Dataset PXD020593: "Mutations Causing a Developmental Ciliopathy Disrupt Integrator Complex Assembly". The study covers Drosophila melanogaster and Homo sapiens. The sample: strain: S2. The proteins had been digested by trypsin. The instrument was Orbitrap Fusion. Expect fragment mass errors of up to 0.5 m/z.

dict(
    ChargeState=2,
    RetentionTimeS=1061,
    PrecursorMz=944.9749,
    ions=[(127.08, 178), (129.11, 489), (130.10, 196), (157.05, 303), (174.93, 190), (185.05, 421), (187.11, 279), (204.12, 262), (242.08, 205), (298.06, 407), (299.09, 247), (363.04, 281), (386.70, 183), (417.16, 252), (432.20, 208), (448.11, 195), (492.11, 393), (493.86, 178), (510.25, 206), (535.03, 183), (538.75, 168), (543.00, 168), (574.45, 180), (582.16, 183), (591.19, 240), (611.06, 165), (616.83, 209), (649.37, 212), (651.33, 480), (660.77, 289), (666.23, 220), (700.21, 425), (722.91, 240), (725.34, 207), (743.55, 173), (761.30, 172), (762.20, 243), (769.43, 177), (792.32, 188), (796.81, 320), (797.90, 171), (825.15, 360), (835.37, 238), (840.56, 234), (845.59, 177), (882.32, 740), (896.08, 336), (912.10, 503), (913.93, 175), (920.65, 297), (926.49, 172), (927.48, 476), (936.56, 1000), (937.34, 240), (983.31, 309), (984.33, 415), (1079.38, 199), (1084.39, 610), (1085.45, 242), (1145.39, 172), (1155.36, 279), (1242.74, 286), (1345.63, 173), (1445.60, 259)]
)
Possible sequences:
1. SPLFTTSATTGPHVESTR 99%
Modified residues: none | Molecular formula: C81H129N23O29 | Intensity explained: 31% | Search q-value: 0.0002
Peak labels:
y8: 882.32
y10: 1084.39
b2: 185.05
b3: 298.06
y4: 492.11
y7: 825.15
y15²⁺: 796.81
y9: 983.31
a2: 157.05
y3: 363.04
y11: 1155.36
a4: 417.16
y10 13C: 1085.45
y5: 591.19
y14²⁺: 722.91
y1: 174.93